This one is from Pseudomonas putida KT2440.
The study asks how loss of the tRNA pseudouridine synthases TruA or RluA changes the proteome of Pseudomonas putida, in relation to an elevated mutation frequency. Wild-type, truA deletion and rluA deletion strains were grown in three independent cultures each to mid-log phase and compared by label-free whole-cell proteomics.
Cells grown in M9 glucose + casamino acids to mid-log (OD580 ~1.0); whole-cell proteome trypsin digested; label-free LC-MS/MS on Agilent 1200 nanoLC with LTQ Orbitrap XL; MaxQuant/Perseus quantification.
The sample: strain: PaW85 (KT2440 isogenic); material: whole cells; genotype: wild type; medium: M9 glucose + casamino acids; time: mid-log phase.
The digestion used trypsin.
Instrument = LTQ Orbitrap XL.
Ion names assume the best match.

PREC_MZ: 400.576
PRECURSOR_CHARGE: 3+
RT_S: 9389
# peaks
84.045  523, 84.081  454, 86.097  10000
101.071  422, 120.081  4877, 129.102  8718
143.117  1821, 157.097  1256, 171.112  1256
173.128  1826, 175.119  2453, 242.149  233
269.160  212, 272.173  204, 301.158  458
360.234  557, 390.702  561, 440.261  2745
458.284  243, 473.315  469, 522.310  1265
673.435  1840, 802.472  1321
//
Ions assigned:
175.119: y(1) +R
360.234: y(3) +GK
473.315: y(4) +L
673.435: y(6) +SL
802.472: y(7) +E
458.284: y(8) 2+ +L
522.310: y(10) 2+ +GA
157.097: b(2) +GV
129.102: a(2)
143.117: LG-CO internal
171.112: LG internal
242.149: GAL internal
84.045: imm. E-H2O
84.081: imm. K-NH3
86.097: imm. L/I
Proposed peptide: GVGALESLLGKR, 0.99
Calculated monoisotopic mass: 1198.7034 Da
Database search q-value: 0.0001
From protein: Exopolysaccharide transport protein (PP_3127, Q88I74)
Organism: Pseudomonas putida
Precursor neutral mass: 1198.706 Da